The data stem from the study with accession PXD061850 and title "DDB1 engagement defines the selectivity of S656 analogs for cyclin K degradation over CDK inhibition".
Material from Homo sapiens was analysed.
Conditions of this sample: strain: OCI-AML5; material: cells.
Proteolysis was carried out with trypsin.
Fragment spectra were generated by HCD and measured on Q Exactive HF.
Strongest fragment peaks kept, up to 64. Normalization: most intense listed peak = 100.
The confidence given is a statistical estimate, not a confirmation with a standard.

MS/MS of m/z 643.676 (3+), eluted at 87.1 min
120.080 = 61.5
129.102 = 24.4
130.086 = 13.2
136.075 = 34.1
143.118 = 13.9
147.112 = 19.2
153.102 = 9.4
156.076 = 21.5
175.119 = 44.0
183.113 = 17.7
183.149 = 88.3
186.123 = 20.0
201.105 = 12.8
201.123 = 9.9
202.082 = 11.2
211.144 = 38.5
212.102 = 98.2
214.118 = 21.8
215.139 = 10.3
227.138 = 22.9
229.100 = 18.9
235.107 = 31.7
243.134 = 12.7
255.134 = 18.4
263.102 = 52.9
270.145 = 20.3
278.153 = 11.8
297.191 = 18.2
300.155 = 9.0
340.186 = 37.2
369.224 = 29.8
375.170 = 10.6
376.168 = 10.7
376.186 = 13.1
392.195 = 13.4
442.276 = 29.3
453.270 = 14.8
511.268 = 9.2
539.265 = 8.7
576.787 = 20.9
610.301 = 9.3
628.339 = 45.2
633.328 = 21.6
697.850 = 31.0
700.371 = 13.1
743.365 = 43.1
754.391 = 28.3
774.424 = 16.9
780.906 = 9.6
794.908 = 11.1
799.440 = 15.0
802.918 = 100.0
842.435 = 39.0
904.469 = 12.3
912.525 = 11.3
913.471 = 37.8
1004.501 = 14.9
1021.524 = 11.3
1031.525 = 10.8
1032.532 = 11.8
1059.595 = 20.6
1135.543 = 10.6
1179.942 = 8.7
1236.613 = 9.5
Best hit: GGPLPLEIMSGGGTHRPPR (prob. 0.99)
Modifications: none
Molecular formula: C83H137N27O24S
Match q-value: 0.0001
From protein: Unconventional myosin-If (MYO1F, O00160)
Peak assignments: 802.918 y15^2, 212.102 b3, 175.119 y1, 340.186 int PLE, 697.850 y13^2, 369.224 y3, 754.391 y14^2, 633.328 y12^2, 576.787 y11^2, 1004.501 y10-NH3, 453.270 int LPLE, 1021.524 y10, 202.082 int SGG, 1135.543 y11-NH3, 780.906 b16^2, 511.268 y10^2